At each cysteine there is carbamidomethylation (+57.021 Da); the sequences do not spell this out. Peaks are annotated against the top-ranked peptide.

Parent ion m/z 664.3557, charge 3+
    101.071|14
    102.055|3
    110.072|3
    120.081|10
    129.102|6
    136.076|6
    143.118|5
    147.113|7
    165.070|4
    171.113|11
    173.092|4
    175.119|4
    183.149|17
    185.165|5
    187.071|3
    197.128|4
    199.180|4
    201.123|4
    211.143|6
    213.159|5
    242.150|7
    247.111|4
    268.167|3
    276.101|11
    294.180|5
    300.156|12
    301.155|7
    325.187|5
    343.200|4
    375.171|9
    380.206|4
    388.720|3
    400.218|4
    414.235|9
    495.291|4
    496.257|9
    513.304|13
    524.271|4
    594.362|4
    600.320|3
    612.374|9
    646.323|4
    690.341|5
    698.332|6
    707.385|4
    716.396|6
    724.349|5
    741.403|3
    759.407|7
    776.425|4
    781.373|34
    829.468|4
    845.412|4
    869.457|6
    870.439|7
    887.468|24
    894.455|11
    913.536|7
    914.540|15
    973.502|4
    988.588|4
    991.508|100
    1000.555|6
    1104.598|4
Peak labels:
147.113  y1 +K
294.180  y2 +F
524.271  y4 +TE
724.349  y6 +AE
781.373  y7 +G
894.455  y8 +I
991.508  y9 +P
496.257  y9 2+
1104.598  y10 +L
690.341  y12 2+ +M(ox)Q
171.113  b2 +LG
242.150  b3 +A
343.200  b4 +T
414.235  b5 +A
513.304  b6 +V
612.374  b7 +V
759.407  b8 +M(ox)
887.468  b9 +Q
1000.555  b10 +L
129.102  y1-H2O
973.502  y9-H2O
325.187  b4-H2O
495.291  b6-H2O
594.362  b7-H2O
741.403  b8-H2O
869.457  b9-H2O
870.439  b9-NH3
143.118  a2
173.092  internal AT
183.149  internal LP-CO
211.143  internal LP
247.111  internal VM(ox)
268.167  internal PIG
276.101  internal M(ox)Q
375.171  internal VM(ox)Q
101.071  immonium Q
102.055  immonium E
120.081  immonium F
Sequences that fit:
* LGATAVVM(ox)QLPIGAETEFK (confident)
Modified residues: oxidation on M8 | Matched intensity: 75% | Bonds covered: 15 of 18 | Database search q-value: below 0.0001 | Residues the ladder does not order: L1-G2, A14-E15, T16-E17

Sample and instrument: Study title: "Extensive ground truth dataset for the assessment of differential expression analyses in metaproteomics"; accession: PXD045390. Proteins were cut into peptides with trypsin. Fragmentation was carried out by HCD, with Orbitrap Exploris 480 as the instrument.